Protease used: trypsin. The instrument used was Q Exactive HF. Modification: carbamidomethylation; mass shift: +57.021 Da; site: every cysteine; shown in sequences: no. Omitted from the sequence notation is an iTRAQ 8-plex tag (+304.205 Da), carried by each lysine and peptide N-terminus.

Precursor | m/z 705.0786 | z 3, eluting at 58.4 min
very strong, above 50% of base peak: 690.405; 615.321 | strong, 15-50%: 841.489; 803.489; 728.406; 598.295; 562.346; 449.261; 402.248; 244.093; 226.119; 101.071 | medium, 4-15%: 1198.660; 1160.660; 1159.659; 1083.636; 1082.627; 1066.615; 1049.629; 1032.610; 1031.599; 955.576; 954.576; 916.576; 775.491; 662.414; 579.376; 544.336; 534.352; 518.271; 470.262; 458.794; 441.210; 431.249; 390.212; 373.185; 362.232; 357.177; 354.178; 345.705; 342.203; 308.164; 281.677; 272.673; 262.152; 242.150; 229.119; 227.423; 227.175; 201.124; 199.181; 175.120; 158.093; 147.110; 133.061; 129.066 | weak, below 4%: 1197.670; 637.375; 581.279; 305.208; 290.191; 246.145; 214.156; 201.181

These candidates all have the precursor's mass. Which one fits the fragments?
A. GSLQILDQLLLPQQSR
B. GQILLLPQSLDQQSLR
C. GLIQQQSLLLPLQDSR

Candidate A: GSLQILDQLLLPQQSR. Count of matched b and y ions: 19 for A, 2 for B and 3 for C.

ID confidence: 99%
Peak annotations: b4 = 690.405, y5 = 615.321, b5 = 803.489, y7 = 841.489, b3 = 562.346, y6 = 728.406, Imm-Q = 101.071, b2 = 449.261, internal DQ = 244.093, y5-NH3 = 598.295, internal PQ = 226.119, b7 isotope = 1032.610, b7 = 1031.599, y1 = 175.120, internal LDQ = 357.177, internal PQQ = 354.178, internal IL-CO = 199.181, internal LD = 229.119, b2-H2O = 431.249, a4 = 662.414, b6 = 916.576, b1 = 362.232, internal IL = 227.175, y5++ = 308.164, y4 = 518.271, y3 = 390.212, y8 = 954.576, b8 = 1159.659, y1-NH3 = 158.093, b3-H2O = 544.336, a3 = 534.352, internal LQ = 242.150, internal ILD = 342.203, y3-NH3 = 373.185, y2 = 262.152, internal PQQS = 441.210, y9 = 1082.627, internal QILD = 470.262, internal SL = 201.124, y10 = 1197.670, internal LQ-CO = 214.156